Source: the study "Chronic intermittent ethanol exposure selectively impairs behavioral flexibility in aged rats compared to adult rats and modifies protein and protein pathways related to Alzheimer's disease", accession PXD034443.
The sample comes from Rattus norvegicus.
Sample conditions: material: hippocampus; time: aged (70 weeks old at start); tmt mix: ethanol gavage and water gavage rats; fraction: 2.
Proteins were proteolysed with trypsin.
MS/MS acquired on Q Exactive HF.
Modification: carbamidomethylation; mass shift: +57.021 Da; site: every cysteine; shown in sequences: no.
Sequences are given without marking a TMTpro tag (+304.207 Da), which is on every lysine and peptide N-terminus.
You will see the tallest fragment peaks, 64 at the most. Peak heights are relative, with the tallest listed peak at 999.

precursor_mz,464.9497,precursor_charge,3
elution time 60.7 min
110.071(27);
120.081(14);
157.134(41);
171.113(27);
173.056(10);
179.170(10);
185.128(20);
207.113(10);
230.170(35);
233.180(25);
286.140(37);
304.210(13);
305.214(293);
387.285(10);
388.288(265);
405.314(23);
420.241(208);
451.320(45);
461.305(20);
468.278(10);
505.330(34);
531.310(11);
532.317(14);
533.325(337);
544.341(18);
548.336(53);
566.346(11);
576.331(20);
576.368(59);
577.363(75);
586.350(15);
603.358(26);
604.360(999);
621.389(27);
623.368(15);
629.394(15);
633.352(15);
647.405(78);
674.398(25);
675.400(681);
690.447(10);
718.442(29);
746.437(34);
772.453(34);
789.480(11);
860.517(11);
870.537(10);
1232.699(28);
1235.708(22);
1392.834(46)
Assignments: 451.320 -> y1 +K; 860.517 -> y5; 420.241 -> b1 +D; 533.325 -> b2 +L; 746.437 -> y4-NH3; 505.330 -> a2; 1392.834 -> p; 305.214 -> cleaved tag
Match: DLPSPQK 80%
Neutral mass: 1391.827 Da